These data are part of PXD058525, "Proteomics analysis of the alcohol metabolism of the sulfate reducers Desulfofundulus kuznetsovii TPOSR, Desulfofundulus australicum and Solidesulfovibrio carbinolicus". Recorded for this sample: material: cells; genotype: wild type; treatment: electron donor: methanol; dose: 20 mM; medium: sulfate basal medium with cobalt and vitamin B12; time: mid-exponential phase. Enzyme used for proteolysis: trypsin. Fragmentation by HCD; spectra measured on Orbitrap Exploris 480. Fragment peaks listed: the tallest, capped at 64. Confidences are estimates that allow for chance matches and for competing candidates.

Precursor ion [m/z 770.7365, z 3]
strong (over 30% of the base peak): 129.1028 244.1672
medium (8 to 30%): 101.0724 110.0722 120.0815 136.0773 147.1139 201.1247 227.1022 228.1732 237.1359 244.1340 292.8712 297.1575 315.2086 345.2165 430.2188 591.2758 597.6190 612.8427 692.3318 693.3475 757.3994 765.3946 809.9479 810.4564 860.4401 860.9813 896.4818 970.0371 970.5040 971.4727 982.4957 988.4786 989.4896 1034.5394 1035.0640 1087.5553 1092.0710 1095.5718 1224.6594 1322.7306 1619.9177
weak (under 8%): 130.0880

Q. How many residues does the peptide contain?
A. A total of 20 residues.

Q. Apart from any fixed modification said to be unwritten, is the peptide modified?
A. No, none to report.

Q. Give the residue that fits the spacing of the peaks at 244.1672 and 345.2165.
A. A difference of 101.0493 is observed; it matches threonine (T), residue mass 101.0477.

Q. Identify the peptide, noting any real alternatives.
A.
  KDEFATPAQVKIDFVEFTPK | 90%

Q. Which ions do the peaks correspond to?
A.
m/z 147.1139: y1 +K
m/z 244.1672: y2 +P
m/z 345.2165: y3 +T
m/z 982.4957: y8
m/z 1095.5718: y9 +I
m/z 1322.7306: y11 +VK
m/z 809.9479: y14^2+ +PAQ
m/z 244.1340: b2 +KD
m/z 591.2758: b5 +EFA
m/z 692.3318: b6 +T
m/z 988.4786: b9 +PAQ
m/z 1087.5553: b10 +V
m/z 129.1028: y1-H2O
m/z 130.0880: y1-NH3
m/z 227.1022: b2-NH3
m/z 971.4727: b9-NH3
m/z 297.1575: internal-PAQ
m/z 101.0724: imm. Q
m/z 120.0815: imm. F
m/z 810.4564: y14^2+ 13C
m/z 989.4896: b9 13C

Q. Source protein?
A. Periplasmic chaperone PpiD (C3Y92_03140, A0A4P6HMG5, Solidesulfovibrio carbinolicus), residues 218 to 237.